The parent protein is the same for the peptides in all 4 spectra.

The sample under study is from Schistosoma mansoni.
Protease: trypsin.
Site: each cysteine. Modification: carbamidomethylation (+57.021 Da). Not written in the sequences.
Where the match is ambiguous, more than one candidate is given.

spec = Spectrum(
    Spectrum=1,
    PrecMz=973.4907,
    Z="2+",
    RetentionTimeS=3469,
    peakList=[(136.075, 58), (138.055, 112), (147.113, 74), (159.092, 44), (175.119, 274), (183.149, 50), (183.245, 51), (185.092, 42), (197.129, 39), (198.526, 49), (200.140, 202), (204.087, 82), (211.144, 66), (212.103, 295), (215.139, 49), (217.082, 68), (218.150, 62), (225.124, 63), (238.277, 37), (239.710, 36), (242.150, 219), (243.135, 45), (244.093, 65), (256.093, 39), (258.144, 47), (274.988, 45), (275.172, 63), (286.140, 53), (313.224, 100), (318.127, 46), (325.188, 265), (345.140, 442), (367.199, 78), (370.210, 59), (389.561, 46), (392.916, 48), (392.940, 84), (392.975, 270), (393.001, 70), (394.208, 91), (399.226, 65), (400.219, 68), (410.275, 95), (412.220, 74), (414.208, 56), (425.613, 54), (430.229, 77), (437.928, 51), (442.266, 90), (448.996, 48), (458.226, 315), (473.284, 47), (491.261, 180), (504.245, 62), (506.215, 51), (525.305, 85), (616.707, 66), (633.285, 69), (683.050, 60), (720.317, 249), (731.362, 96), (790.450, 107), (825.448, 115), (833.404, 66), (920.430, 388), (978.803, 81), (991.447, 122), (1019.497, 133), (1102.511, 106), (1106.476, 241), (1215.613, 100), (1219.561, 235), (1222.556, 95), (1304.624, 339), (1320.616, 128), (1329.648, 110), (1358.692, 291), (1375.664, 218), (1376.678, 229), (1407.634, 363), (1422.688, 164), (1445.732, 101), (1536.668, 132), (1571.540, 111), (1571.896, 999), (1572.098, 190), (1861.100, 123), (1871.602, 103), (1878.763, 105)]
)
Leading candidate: TDQLIAGDIVSISENDQK, 99%
Peaks accounted for:
m/z 147.113: y1
m/z 217.082: b2
m/z 242.150: int IAG
m/z 244.093: int AGD
m/z 258.144: y2-17
m/z 275.172: y2
m/z 286.140: int GDI
m/z 345.140: b3
m/z 430.229: a4
m/z 458.226: b4
m/z 504.245: y4
m/z 633.285: y5
m/z 720.317: y6
m/z 833.404: y7
m/z 920.430: y8
m/z 1019.497: y9
m/z 1304.624: y12
m/z 1375.664: y13
m/z 1376.678: y13 M+1

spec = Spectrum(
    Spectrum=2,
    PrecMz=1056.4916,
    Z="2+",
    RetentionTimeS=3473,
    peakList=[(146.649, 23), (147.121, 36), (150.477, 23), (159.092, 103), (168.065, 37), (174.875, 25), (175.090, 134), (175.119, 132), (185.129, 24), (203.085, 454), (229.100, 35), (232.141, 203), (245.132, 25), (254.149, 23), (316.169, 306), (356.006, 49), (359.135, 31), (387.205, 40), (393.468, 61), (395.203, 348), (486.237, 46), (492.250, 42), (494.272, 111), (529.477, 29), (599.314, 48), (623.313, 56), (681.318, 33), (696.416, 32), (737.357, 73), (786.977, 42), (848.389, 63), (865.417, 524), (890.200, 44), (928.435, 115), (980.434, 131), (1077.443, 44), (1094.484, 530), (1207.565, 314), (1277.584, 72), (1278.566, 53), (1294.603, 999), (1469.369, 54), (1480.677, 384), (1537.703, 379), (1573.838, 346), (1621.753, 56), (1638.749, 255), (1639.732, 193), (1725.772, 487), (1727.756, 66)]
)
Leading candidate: AMLASTGWSLNDQNEVYGR, 99%
Peaks accounted for:
m/z 159.092: immonium W
m/z 175.090: a2
m/z 175.119: y1
m/z 185.129: int LA
m/z 203.085: b2
m/z 232.141: y2
m/z 245.132: int ML
m/z 316.169: b3
m/z 387.205: b4
m/z 395.203: y3
m/z 494.272: y4
m/z 623.313: y5
m/z 737.357: y6
m/z 848.389: y7-17
m/z 865.417: y7
m/z 980.434: y8
m/z 1094.484: y9
m/z 1207.565: y10
m/z 1277.584: y11-17
m/z 1294.603: y11
m/z 1480.677: y12
m/z 1537.703: y13
m/z 1638.749: y14
m/z 1725.772: y15

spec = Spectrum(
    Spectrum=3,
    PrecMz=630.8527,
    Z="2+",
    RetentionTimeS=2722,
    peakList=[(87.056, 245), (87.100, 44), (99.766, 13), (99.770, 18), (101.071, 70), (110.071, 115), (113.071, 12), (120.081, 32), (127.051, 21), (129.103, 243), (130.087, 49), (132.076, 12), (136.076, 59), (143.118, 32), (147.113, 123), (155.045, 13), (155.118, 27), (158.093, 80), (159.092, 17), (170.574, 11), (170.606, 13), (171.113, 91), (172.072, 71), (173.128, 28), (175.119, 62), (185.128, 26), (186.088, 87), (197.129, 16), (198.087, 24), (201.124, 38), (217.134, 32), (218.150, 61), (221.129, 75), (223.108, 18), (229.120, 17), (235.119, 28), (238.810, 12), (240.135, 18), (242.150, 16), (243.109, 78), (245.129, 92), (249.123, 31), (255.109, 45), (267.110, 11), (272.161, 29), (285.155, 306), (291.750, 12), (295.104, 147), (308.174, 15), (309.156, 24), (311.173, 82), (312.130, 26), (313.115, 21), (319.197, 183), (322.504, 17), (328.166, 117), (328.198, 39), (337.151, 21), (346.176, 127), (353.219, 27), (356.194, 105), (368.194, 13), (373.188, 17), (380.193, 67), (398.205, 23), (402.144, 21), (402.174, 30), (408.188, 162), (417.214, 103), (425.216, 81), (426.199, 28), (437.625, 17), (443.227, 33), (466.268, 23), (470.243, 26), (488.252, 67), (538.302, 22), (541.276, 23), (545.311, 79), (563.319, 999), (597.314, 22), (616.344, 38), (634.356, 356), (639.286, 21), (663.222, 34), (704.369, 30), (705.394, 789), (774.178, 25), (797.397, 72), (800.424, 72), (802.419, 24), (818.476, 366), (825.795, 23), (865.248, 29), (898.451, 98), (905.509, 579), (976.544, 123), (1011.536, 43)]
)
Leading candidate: LGNASIAAPFTAK, 99%
Peaks accounted for:
m/z 87.056: immonium N
m/z 120.081: immonium F
m/z 129.103: y1-18
m/z 130.087: y1-17
m/z 143.118: a2
m/z 147.113: y1
m/z 158.093: int NA-28
m/z 171.113: b2
m/z 172.072: int GN
m/z 185.128: int IA
m/z 186.088: int NA
m/z 201.124: y2-17
m/z 217.134: int PF-28
m/z 218.150: y2
m/z 221.129: int FT-28
m/z 240.135: int AAP
m/z 243.109: int GNA
m/z 245.129: int PF
m/z 249.123: int FT
m/z 272.161: int ASI
m/z 285.155: b3
m/z 319.197: y3
m/z 328.166: int PFT-18
m/z 328.198: a4
m/z 346.176: int PFT
m/z 353.219: int IAAP
m/z 356.194: b4
m/z 417.214: int APFT
m/z 425.216: b5-18
m/z 426.199: b5-17
m/z 443.227: b5
m/z 466.268: y4
m/z 538.302: b6-18
m/z 545.311: y5-18
m/z 563.319: y5
m/z 616.344: y6-18
m/z 634.356: y6
m/z 705.394: y7
m/z 818.476: y8
m/z 905.509: y9
m/z 976.544: y10

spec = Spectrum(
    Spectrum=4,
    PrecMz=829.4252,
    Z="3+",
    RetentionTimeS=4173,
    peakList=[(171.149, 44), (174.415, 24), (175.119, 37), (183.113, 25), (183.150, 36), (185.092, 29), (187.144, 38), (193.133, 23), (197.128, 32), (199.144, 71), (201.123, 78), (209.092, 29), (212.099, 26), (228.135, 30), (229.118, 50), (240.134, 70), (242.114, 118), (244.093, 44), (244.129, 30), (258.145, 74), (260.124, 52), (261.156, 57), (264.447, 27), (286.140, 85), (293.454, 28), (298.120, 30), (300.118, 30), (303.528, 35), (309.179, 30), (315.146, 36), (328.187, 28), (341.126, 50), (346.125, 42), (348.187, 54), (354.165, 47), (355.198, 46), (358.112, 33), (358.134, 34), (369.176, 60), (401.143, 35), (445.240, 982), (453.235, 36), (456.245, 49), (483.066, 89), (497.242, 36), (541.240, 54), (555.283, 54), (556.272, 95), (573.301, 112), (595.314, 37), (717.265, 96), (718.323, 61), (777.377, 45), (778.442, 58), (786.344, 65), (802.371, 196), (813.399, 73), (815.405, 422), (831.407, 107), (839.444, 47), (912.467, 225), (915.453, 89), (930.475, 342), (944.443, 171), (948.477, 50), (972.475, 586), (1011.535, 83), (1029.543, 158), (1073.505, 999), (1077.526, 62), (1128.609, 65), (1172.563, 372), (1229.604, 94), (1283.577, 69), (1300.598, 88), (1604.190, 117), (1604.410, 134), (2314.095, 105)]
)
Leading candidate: TGTLTEDIVVVEGVTGLNDQPSNK, 99%
Peaks accounted for:
m/z 171.149: int VV-28
m/z 183.113: int VT-18
m/z 185.092: int PS
m/z 199.144: int VV
m/z 201.123: int VT
m/z 228.135: int LN
m/z 229.118: int DI
m/z 240.134: int GVT-18
m/z 242.114: b3-18
m/z 244.093: int DQ
m/z 244.129: y2-17
m/z 258.145: int GVT
m/z 260.124: b3
m/z 261.156: y2
m/z 286.140: int VEG
m/z 328.187: int DIV
m/z 346.125: int TED
m/z 348.187: y3
m/z 355.198: b4-18
m/z 358.134: int NDQ
m/z 445.240: y4
m/z 456.245: b5-18
m/z 555.283: y5-18
m/z 556.272: y5-17
m/z 573.301: y5
m/z 718.323: b7
m/z 802.371: y7
m/z 813.399: b8-18
m/z 831.407: b8
m/z 912.467: b9-18
m/z 915.453: y8
m/z 930.475: b9
m/z 972.475: y9
m/z 1011.535: b10-18
m/z 1029.543: b10
m/z 1128.609: b11
m/z 1229.604: y12

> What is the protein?
Cation-transporting ATPase (A0A3Q0KRW0).

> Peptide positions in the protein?
TDQLIAGDIVSISENDQK (265-282), TGTLTEDIVVVEGVTGLNDQPSNK (486-509), AMLASTGWSLNDQNEVYGR (546-564), LGNASIAAPFTAK (920-932).

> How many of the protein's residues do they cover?
74/1169 residues (6%).